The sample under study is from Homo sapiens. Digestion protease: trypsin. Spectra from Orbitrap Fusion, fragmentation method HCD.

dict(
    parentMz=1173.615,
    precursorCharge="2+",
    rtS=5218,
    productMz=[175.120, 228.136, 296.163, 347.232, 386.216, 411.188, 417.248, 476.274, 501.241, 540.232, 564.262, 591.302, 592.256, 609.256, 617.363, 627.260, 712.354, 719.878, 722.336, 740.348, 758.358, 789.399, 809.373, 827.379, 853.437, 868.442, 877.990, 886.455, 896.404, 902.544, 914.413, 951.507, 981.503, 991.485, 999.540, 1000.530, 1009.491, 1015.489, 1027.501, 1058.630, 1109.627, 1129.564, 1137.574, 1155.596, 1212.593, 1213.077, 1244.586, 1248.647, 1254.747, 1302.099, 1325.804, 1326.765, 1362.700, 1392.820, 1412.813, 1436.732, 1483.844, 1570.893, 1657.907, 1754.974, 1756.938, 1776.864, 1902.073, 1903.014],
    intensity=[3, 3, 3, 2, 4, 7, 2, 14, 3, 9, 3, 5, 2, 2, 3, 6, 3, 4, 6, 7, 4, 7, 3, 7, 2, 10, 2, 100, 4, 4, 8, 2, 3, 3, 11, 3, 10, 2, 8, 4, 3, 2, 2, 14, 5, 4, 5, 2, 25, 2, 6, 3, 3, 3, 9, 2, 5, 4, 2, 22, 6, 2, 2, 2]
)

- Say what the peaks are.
  175.120  y(1)
417.248  y(3)
617.363  y(5)
902.544  y(8)
1058.630  y(10)
1254.747  y(12)
1325.804  y(13)
1412.813  y(14)
1483.844  y(15)
1570.893  y(16)
1657.907  y(17)
1754.974  y(18)
877.990  y(18)(2+)
951.507  y(19)(2+)
228.136  b(2)
592.256  b(5)
564.262  a(5)

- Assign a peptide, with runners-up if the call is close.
  #1 VQGC[Carbamidomethyl]FPSSASAPVGVTALTVLER: very high, 99%